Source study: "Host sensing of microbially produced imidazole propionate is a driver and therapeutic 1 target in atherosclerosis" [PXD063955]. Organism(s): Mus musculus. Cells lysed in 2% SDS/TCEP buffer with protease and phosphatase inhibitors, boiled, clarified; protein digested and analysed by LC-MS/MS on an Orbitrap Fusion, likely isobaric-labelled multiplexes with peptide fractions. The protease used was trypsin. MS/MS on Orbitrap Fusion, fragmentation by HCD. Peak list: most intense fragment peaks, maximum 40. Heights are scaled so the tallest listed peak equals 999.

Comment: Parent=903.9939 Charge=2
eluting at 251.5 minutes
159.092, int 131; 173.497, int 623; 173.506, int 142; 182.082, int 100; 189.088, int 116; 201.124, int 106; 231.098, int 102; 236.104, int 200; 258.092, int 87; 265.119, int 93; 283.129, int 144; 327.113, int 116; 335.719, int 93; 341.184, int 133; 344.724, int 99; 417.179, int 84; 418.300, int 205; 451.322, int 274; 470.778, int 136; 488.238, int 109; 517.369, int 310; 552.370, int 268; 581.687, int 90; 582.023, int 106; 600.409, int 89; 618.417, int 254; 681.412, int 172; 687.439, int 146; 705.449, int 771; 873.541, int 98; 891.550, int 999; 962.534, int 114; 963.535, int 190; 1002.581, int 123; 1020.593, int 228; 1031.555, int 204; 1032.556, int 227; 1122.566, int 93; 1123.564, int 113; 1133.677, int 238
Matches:
1) TGVTEWLEPLETK[TMTpro] (high)
Calculated monoisotopic mass: 1805.9736 Da
Share of listed intensity explained: 36%
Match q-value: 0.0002
Protein: Protein zwilch homolog (Zwilch, Q8R060)
Organism: Mus musculus
Order not fixed by the main ion series: T1-E5, P9-L10
Assignments: 159.09 imm W, 341.18 b(4)-H2O, 417.18 internal TEW, 451.32 y(1), 488.24 b(5), 552.37 y(2), 681.41 y(3), 873.54 y(5)-H2O, 891.55 y(5), 1002.58 y(6)-H2O, 1020.59 y(6), 1133.68 y(7)